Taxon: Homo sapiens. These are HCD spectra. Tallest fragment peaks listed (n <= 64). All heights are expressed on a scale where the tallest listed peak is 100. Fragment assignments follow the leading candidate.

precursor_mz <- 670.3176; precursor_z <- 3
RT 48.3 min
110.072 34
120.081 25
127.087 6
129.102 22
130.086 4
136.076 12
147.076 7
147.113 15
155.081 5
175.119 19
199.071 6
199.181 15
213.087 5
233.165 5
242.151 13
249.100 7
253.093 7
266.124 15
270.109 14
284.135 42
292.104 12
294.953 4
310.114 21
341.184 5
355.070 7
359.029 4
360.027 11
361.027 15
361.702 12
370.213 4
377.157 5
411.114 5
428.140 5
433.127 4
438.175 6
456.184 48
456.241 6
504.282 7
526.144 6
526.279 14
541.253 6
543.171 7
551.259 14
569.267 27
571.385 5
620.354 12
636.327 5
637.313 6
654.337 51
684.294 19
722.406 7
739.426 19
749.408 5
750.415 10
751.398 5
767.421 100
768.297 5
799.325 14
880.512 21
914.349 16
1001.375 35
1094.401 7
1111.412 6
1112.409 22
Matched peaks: imm H 110.072, imm F 120.081, y1 147.076, a2 233.165, int. QL 242.151, int. DH 253.093, y2-18 266.124, y2 284.135, int. GDH 310.114, y4-18 438.175, y4 456.184, b5 526.279, y5-18 551.259, y5 569.267, b6-18 636.327, b6-17 637.313, b6 654.337, y6 684.294, a7 739.426, b7-18 749.408, b7 767.421, y7 799.325, b8 880.512, y8 914.349, y9 1001.375, y10-17 1112.409
Match: LFGHAQLIQSDDDIGDHQ - secure, 99%
Protein: Transmembrane protein 9B (TMEM9B, Q9NQ34)
Species: Homo sapiens
Precursor neutral mass: 2007.931 Da
Residues whose order the peaks leave open: L1-A5, G15-D16